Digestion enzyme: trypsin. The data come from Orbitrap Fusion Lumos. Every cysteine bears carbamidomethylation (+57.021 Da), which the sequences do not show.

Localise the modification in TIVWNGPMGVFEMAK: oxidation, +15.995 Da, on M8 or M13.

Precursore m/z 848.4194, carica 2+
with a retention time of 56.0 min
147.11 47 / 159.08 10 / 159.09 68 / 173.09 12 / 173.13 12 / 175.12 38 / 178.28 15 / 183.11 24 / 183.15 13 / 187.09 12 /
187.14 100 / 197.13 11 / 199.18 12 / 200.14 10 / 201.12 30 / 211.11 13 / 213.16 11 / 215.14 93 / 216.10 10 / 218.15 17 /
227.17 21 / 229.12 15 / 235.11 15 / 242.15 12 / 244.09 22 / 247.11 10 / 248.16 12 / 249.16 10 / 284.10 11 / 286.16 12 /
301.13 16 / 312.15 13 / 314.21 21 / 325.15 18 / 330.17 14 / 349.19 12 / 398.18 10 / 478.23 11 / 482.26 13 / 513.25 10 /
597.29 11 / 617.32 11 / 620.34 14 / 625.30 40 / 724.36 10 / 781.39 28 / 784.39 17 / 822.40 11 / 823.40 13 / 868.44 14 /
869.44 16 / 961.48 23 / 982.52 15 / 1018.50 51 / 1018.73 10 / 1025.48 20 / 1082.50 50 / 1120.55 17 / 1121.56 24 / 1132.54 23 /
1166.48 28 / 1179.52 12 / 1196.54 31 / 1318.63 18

Evidence: y3 at 349.19, y5 at 625.30 and y7 at 781.39. Fits M8. Does not fit M13. The answer is M8, corresponding to TIVWNGPM(ox)GVFEMAK.

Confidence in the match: firm, 99%
Labelled peaks:
  187.14 a2
  215.14 b2
  159.09 W immonium
  1018.50 y10-CH4SO
  1082.50 y10
  147.11 y1
  625.30 y5
  1196.54 y11
  201.12 y2-NH3
  781.39 y7
  1132.54 y11-CH4SO
  961.48 y9-CH4SO
  314.21 b3
  1025.48 y9
  1318.63 y12-CH4SO
  218.15 y2
  301.13 int(WN)
  1179.52 y11-NH3
  286.16 int(VW)
  349.19 y3
  213.16 int(IV)
  478.23 y4
  197.13 b2-H2O
  200.14 y2-H2O
  513.25 y9++